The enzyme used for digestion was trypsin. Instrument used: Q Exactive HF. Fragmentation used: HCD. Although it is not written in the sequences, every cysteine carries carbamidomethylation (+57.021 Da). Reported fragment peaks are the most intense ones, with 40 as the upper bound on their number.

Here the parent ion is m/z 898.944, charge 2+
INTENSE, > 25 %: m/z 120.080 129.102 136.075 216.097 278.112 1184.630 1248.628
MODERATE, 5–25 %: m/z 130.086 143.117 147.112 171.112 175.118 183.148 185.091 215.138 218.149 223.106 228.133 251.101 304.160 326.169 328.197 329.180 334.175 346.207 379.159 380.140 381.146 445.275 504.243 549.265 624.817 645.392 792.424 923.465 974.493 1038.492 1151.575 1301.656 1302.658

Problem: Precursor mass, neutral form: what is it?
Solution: Result 1795.873 Da; calc: (m/z − 1.00728) × 2.

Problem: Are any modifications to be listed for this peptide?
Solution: Yes. Modification entry: oxidation on M10.

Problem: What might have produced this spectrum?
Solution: GIYNTPLDMM[Oxidation]SIVQAK
ID confidence: probable, 95%

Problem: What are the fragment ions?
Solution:
mz,ion
129.102,y1-H2O+
130.086,y1-NH3+
136.075,imm(Y)
143.117,a2+
147.112,y1+
171.112,b2+
216.097,int. NT
218.149,y2+
228.133,int. VQ
278.112,int. YN
326.169,int. PLD
328.197,y3-H2O+
329.180,y3-NH3+
334.175,b3+
346.207,y3+
379.159,int. YNT
445.275,y4+
549.265,b5+
624.817,y11++
645.392,y6+
792.424,y7+
923.465,y8+
974.493,y9-CH4SO+
1038.492,y9+
1151.575,y10+
1184.630,y11-CH4SO+
1248.628,y11+